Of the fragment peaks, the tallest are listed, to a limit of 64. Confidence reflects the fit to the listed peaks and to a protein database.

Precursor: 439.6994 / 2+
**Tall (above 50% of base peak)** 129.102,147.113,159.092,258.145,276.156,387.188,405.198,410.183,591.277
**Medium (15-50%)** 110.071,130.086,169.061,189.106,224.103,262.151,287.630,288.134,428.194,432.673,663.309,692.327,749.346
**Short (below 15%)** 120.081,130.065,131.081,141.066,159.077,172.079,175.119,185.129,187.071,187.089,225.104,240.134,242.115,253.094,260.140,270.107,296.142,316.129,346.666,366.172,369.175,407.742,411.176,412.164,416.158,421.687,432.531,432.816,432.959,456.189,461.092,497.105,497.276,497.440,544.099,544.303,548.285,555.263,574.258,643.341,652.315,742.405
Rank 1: EGTWEEK, probability 99%
PTMs: none
Calculated mass: 877.3818 Da
Precursor error: +2.8 ppm
Intensity explained: 60%
Bond coverage: 6 of 6
Organism: Mus musculus
Neutral mass: 877.384 Da
Order not shown by the fragments: none
Explained peaks:
387.188: y3-18
159.092: W immonium
405.198: y3
591.277: y4
147.113: y1
129.102: y1-18
276.156: y2
258.145: y2-18
130.086: y1-17
169.061: b2-18
692.327: y5
749.346: y6
288.134: TW internal
287.630: y4-17^2
456.189: b4-18
366.172: y6-18^2
260.140: TW-28 internal
159.077: a2
346.666: y5^2
270.107: b3-18
316.129: WE internal
296.142: y4^2
187.071: b2

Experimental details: The sample was taken from Mus musculus. Experimental condition: material: primary myoblasts; genotype: floxed control (Tnf flox); time: 2 days differentiation; extract: cytoplasmic protein fraction. Protease: trypsin. Instrument and fragmentation method: Orbitrap Exploris 480, HCD.